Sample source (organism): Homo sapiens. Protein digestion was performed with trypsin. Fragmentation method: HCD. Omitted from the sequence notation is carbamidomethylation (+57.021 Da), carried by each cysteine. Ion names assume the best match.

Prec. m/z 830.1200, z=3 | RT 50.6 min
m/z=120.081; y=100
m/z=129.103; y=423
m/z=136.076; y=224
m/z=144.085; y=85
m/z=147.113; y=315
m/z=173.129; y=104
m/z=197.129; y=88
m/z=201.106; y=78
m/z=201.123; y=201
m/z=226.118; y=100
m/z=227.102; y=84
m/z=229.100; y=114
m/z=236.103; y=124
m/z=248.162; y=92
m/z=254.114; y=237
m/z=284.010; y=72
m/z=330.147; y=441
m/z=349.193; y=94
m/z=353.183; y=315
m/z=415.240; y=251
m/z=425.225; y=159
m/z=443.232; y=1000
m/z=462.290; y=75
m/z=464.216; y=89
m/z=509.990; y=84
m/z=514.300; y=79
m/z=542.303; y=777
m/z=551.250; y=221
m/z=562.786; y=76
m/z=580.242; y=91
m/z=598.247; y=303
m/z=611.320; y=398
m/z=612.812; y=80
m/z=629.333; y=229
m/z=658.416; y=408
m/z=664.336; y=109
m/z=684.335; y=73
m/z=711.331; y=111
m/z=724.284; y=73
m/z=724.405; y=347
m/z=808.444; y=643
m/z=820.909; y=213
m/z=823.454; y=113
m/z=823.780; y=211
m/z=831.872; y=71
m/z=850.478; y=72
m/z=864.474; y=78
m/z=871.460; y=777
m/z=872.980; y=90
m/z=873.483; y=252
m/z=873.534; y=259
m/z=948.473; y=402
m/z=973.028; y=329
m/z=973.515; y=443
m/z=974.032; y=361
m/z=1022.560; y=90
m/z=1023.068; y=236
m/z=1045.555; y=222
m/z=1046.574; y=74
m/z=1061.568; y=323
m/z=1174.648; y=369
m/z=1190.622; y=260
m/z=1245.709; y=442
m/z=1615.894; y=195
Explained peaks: 129.103 (y1-18); 147.113 (y1); 248.162 (y2); 462.290 (y4); 658.416 (y6); 808.444 (y16^2+); 872.980 (y17^2+); 873.534 (y8); 973.028 (y19^2+); 1022.560 (y20^2+); 1061.568 (b21-18^2+); 1174.648 (y11); 1245.709 (y12); 1615.894 (y16)
Likeliest peptide: [Acetyl]-MGTLVSLEPSSVASDVSKPVLTTK
How sure: fairly high
Elemental formula: C108H186N26O38S
Monoisotopic mass: 2487.3142 Da
Share of listed intensity explained: 27%
Protein: Proteasome assembly chaperone 3 (PSMG3, Q9BT73)
Location: 42-65
Taxon: Homo sapiens
Precursor neutral mass: 2487.338 Da
Residues whose order the peaks leave open: M1-L4, S6-L7, P9-V12, S14-V16, S17-K18, P19-V20, L21-T22